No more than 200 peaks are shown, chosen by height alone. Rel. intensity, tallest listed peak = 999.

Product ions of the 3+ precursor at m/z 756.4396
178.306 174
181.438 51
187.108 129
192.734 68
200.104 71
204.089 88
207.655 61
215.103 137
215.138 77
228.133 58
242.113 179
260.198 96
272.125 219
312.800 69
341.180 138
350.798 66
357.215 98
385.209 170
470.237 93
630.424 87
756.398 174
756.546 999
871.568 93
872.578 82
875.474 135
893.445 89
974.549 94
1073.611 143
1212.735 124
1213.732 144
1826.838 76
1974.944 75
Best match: N(deam)VGLIAGGTGITPMLQIISAVIK
Certainty: 0.85
Other possibilities: something else - 0.15
PTMs: deamidation on N1
Theoretical neutral mass: 2266.2970 Da
Mass error: -0.0 ppm
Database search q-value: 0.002
Labelled peaks: 187.108 = a2, 215.103 = b2, 260.198 = y2, 272.125 = b3, 357.215 = a4, 385.209 = b4, 630.424 = y6, 871.568 = y8, 872.578 = y8+i, 1212.735 = y11, 1213.732 = y11+i

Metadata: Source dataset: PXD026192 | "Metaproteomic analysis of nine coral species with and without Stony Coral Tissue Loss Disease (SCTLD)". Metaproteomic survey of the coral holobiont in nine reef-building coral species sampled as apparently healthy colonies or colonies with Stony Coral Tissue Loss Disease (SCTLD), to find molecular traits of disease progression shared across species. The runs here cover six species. Sample conditions: organism: Dichocoenia stokesii; material: coral nubbin (tissue with skeleton). Protease for the digest: trypsin. The instrument was Orbitrap Fusion Lumos.